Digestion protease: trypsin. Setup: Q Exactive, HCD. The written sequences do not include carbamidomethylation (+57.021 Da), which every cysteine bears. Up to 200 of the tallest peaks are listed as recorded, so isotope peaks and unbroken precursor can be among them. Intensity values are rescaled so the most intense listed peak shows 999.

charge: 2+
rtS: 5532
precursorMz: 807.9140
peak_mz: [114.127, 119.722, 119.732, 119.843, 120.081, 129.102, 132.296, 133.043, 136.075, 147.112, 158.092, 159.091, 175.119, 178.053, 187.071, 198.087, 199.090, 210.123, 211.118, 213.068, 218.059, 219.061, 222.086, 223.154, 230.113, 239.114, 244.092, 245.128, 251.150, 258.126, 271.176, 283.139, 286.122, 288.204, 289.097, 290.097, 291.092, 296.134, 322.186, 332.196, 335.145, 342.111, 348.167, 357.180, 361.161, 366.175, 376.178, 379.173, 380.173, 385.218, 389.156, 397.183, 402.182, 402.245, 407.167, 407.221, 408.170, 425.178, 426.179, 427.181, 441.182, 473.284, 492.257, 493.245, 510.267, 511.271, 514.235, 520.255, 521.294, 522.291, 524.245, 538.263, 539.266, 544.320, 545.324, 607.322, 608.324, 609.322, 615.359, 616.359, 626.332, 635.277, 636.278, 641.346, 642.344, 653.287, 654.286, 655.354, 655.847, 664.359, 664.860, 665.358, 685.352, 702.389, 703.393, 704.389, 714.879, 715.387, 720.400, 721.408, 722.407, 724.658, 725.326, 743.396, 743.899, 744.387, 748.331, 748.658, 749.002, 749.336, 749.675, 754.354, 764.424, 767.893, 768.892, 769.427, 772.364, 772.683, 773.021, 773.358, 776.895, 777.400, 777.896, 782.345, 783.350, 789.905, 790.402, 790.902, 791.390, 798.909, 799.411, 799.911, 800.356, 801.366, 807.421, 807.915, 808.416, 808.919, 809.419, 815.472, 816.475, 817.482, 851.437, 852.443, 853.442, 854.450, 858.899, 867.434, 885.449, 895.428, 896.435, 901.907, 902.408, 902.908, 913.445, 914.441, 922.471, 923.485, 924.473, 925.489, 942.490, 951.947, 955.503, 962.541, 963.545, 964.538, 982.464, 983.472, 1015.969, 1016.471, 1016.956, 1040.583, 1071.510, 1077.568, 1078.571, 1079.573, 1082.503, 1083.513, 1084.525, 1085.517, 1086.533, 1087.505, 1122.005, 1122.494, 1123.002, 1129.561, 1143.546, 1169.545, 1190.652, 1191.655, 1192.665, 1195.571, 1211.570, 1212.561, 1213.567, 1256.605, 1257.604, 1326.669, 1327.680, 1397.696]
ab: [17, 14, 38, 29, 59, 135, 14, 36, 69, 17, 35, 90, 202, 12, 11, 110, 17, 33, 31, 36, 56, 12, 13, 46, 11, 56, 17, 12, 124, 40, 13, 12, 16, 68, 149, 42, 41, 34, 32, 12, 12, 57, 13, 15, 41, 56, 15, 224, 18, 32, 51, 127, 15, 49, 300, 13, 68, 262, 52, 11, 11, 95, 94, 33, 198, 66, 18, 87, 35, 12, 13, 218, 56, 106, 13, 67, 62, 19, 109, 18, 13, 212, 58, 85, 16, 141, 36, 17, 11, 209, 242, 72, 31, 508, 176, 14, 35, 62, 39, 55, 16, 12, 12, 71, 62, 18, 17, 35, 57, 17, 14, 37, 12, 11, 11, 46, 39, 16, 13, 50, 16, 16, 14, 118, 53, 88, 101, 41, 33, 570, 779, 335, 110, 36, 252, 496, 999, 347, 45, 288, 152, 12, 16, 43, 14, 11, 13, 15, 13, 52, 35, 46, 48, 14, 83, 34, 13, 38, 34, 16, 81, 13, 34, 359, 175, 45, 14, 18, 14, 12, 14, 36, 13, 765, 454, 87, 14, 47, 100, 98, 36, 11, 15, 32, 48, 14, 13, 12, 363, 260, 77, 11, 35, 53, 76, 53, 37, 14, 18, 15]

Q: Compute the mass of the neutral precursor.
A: The calculation (m/z − 1.00728) × 2 returns 1613.813 Da.

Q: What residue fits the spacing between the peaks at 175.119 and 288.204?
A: With a residue mass of 113.084, leucine or isoleucine (L/I) matches the gap of 113.085.

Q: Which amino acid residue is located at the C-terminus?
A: R = arginine.

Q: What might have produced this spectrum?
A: EGTHLDFISAAANLR (0.99)

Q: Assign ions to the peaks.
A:
120.081  immonium F
158.092  y1-NH3
175.119  y1
187.071  b2
211.118  internal TH-CO
223.154  internal HL-CO
230.113  internal SAA
239.114  internal TH
251.150  internal HL
271.176  y2-NH3
288.204  y2
296.134  internal GTH
366.175  internal HLD
385.218  y3-NH3
397.183  a4
402.245  y3
407.167  b4-H2O
408.170  b4-H2O+i
425.178  b4
426.179  b4+i
427.181  b4+2i
473.284  y4
510.267  a5
511.271  a5+i
520.255  b5-H2O
538.263  b5
539.266  b5+i
544.320  y5
545.324  y5+i
615.359  y6
616.359  y6+i
635.277  b6-H2O
636.278  b6-H2O+i
653.287  b6
654.286  b6+i
655.354  y12-H2O^2
655.847  y12-NH3^2
664.359  y12^2
664.860  y12^2+i
665.358  y12^2+2i
702.389  y7
703.393  y7+i
714.879  y13^2
743.396  y14^2
743.899  y14^2+i
772.364  a7
782.345  b7-H2O
783.350  b7-H2O+i
798.909  prec-H2O^2
799.411  prec-NH3^2
799.911  prec-NH3^2+i
800.356  b7
801.366  b7+i
807.915  prec^2
815.472  y8
816.475  y8+i
817.482  y8+2i
885.449  a8
895.428  b8-H2O
896.435  b8-H2O+i
913.445  b8
914.441  b8+i
962.541  y9
963.545  y9+i
982.464  b9-H2O
983.472  b9-H2O+i
1071.510  b10
1077.568  y10
1078.571  y10+i
1079.573  y10+2i
1190.652  y11
1191.655  y11+i
1192.665  y11+2i
1195.571  b12-H2O

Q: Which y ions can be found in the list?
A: y1, y2, y3, y4, y5, y6, y7, y8, y9, y10, y11, y12, y13 and y14.